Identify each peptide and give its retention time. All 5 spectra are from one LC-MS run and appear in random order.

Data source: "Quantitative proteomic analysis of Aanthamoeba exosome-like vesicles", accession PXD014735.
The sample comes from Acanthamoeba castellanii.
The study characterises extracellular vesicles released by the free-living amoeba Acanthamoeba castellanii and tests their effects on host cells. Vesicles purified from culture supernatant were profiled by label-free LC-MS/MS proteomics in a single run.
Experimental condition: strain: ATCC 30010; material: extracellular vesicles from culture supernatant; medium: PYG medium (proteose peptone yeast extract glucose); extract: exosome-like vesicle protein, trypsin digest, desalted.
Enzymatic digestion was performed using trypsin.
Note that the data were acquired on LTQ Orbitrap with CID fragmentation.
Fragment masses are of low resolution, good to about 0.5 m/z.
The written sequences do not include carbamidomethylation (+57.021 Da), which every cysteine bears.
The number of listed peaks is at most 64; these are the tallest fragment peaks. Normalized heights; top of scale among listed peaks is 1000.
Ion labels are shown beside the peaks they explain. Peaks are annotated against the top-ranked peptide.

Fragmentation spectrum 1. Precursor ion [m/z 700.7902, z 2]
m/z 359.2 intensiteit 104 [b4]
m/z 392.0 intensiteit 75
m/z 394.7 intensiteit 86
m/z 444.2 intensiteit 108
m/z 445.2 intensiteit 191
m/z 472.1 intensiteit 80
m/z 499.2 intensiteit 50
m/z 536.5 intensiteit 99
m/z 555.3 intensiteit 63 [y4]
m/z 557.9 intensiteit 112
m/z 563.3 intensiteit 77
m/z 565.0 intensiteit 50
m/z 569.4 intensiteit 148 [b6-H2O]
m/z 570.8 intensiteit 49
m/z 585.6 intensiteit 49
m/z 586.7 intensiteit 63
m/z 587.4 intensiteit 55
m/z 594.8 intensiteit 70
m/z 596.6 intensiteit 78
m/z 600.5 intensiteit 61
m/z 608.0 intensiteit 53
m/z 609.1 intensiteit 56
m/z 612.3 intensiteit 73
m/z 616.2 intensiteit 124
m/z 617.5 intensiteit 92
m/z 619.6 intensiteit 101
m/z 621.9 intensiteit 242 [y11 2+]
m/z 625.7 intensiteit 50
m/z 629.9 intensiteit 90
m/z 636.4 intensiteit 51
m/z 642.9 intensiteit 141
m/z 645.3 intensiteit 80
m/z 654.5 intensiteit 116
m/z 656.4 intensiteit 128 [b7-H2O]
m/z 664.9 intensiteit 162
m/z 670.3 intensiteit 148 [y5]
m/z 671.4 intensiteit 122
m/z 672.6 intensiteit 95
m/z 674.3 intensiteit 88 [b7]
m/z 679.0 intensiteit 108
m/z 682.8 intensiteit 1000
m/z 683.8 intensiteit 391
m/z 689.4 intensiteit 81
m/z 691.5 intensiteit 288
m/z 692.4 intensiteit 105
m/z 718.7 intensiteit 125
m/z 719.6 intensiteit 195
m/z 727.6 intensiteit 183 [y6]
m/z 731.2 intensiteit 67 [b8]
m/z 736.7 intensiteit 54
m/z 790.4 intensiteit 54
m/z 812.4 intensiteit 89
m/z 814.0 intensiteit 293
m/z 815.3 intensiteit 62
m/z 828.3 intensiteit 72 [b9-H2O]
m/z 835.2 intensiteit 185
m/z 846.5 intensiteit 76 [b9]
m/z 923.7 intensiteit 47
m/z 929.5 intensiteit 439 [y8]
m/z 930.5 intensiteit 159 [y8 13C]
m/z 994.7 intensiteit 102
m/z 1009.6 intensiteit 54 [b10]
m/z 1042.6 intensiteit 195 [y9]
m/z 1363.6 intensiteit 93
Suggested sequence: ASAEIDSGDYGCR (confident, 99%)
Elution time: 24.9 minutes

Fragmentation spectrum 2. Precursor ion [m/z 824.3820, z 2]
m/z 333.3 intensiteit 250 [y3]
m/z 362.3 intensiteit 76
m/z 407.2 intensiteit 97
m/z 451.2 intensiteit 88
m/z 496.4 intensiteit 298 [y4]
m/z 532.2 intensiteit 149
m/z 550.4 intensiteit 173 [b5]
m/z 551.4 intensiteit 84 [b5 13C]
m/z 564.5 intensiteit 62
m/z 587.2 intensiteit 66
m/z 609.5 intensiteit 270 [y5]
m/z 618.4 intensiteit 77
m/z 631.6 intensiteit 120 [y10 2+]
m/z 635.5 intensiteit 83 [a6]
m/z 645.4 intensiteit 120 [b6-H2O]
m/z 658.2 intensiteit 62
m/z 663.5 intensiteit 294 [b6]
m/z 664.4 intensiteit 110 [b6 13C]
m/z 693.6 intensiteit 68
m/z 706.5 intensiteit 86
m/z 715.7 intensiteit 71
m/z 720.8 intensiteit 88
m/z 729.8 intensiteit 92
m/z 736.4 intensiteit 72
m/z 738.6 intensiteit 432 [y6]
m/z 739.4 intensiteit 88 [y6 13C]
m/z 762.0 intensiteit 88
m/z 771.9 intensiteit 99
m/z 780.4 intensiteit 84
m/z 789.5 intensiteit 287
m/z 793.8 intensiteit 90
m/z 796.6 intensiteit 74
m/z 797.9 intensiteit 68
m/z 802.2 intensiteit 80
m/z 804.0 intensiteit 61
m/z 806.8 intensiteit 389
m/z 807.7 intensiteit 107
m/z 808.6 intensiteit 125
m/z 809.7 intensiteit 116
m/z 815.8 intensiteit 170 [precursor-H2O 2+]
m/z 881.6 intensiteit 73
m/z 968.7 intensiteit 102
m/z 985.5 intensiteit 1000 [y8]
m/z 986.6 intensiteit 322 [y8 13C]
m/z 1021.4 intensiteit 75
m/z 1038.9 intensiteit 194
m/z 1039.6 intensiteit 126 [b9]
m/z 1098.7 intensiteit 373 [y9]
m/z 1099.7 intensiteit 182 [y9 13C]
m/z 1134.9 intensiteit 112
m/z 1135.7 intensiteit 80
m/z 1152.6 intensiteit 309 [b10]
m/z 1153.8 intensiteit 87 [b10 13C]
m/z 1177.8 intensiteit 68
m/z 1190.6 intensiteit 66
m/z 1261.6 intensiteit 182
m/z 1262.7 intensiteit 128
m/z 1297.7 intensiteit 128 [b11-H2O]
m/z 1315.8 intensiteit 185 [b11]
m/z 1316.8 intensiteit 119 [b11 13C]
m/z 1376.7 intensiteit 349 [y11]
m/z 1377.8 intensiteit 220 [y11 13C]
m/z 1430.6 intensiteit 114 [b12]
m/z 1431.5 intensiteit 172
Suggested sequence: TAVDYICSELYDKA (confident, 99%)
Elution time: 47.2 minutes

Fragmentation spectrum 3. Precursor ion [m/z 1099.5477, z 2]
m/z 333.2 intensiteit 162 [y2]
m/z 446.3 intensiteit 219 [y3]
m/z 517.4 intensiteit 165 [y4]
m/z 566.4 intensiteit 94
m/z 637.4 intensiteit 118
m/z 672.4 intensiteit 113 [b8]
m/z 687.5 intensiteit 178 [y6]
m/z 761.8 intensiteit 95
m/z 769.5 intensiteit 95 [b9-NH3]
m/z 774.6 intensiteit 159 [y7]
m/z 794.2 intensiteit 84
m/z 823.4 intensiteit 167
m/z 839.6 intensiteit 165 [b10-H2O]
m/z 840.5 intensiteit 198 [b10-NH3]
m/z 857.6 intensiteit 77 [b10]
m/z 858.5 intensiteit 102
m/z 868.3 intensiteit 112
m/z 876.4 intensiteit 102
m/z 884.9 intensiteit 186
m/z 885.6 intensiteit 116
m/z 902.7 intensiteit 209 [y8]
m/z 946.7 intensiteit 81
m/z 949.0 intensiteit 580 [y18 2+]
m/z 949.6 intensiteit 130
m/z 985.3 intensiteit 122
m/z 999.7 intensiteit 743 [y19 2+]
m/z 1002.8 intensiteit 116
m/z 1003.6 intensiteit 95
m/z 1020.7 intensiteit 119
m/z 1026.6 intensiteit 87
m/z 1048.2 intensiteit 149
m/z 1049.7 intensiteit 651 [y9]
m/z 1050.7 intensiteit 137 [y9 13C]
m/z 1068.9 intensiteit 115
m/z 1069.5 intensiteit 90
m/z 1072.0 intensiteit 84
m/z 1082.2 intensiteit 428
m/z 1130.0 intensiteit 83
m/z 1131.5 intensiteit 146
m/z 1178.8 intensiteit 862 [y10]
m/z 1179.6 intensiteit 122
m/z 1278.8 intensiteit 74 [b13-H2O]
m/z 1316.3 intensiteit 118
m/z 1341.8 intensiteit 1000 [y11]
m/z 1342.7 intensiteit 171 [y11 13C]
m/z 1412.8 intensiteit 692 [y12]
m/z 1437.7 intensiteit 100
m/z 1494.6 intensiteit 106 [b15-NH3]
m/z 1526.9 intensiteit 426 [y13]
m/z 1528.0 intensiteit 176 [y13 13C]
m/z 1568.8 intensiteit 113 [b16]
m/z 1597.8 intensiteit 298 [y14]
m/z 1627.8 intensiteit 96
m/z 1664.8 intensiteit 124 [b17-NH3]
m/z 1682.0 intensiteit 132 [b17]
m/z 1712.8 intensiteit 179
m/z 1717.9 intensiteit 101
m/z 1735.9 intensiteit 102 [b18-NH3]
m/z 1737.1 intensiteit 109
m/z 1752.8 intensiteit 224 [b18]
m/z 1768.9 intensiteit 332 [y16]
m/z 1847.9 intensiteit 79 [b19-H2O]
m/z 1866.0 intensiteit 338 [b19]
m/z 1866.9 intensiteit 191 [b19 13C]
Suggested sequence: SLTGAGNANAYEFQSGLAIWK (confident, 99%)
Elution time: 55.9 minutes

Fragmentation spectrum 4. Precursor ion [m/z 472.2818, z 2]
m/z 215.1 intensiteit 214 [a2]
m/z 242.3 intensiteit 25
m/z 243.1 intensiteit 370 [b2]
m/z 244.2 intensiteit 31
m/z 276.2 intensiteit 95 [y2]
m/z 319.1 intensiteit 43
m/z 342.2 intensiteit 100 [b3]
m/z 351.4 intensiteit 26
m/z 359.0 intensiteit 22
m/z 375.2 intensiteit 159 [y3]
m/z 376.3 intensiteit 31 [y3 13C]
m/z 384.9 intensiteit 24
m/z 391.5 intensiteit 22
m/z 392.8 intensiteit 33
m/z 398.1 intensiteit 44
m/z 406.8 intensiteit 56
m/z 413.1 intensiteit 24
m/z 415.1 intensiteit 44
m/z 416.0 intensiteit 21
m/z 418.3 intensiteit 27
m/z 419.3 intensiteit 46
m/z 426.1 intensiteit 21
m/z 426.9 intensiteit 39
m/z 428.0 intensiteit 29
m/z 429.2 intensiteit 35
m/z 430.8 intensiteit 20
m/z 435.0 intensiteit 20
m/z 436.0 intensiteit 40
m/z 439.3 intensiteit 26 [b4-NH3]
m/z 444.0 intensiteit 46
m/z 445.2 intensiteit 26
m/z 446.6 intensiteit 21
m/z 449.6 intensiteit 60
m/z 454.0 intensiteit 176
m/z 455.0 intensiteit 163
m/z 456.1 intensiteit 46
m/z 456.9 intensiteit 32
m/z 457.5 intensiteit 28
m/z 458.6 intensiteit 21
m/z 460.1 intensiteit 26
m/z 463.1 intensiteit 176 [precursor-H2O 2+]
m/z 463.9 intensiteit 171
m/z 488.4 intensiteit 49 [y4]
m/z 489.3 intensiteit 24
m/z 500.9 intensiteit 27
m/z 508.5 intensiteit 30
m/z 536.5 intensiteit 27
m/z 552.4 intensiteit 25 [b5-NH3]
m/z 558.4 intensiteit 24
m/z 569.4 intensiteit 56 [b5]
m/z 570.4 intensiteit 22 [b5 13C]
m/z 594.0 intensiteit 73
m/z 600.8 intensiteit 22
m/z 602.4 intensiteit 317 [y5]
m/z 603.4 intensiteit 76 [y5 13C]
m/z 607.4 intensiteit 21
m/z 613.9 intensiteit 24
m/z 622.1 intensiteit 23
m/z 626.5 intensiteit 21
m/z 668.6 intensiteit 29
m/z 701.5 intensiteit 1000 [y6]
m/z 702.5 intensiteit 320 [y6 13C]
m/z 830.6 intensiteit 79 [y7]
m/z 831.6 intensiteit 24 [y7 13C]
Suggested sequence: IEVNLVTR (confident, 99%)
Elution time: 35.3 minutes

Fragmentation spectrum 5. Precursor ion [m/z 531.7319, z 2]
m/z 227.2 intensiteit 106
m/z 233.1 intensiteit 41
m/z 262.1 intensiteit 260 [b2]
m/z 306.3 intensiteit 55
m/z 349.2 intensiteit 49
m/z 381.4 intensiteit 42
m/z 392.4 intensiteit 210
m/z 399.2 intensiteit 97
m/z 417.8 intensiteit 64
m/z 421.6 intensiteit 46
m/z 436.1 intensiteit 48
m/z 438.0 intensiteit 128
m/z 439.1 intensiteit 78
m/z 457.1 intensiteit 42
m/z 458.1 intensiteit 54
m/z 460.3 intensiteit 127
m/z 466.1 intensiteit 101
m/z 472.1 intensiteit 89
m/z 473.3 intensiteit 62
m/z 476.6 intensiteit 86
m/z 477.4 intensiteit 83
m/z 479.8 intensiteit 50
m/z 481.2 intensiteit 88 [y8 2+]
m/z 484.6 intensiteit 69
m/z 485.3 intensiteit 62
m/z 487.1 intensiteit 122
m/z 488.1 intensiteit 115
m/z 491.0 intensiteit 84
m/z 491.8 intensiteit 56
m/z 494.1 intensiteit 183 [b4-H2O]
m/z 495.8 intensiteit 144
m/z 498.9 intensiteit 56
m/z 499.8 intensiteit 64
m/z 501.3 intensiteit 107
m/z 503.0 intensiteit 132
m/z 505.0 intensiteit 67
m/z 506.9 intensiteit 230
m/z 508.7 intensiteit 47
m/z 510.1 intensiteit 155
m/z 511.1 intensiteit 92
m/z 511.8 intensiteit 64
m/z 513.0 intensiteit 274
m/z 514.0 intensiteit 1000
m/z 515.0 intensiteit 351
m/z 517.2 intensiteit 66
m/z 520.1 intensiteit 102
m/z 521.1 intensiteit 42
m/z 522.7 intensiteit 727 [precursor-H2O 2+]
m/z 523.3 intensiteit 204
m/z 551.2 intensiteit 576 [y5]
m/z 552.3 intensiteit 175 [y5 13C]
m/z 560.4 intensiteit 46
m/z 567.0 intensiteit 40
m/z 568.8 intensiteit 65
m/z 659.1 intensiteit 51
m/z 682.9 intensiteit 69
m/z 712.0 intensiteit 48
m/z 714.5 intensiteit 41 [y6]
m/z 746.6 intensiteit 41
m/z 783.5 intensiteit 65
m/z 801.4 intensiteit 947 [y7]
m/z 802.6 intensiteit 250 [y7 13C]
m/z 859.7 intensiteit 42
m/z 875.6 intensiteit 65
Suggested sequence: TCSYPSYGK (confident, 99%)
Elution time: 23.4 minutes